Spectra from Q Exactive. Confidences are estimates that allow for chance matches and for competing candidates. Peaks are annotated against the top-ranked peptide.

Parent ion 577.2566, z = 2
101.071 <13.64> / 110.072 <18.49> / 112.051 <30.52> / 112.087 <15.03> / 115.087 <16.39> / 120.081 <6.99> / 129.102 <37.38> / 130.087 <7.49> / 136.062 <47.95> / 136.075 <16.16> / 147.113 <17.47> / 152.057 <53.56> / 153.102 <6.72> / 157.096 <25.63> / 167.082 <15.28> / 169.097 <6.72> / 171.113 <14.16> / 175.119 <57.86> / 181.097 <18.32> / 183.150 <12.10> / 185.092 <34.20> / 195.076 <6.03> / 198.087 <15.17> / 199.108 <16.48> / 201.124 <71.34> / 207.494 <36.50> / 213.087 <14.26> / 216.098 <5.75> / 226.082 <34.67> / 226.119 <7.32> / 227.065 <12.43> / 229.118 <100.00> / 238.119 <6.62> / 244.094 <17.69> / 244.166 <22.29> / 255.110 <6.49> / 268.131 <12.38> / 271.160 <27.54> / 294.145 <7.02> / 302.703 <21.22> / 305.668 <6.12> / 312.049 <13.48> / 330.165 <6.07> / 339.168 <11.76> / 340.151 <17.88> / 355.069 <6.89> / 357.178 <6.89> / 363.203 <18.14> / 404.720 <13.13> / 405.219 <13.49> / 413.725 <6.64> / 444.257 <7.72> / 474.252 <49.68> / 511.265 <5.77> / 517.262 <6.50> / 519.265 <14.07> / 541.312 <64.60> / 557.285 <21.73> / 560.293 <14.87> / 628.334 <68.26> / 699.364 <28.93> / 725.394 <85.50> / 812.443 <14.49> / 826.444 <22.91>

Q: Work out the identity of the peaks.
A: 175.12 -> y1; 474.25 -> y4; 244.09 -> b2; 357.18 -> b3; 557.29 -> y5-H3PO4; 628.33 -> y6-H3PO4; 699.36 -> y7-H3PO4; 812.44 -> y8-H3PO4; 226.08 -> b2-H2O; 227.07 -> b2-NH3; 339.17 -> b3-H2O; 340.15 -> b3-NH3; 101.07 -> a1; 216.10 -> a2; 112.09 -> immonium R-NH3

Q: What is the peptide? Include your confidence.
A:
1. QDLAAT[Phospho]PMAR: firm

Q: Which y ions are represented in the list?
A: y1 and y4.

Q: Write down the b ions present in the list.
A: b2 and b3.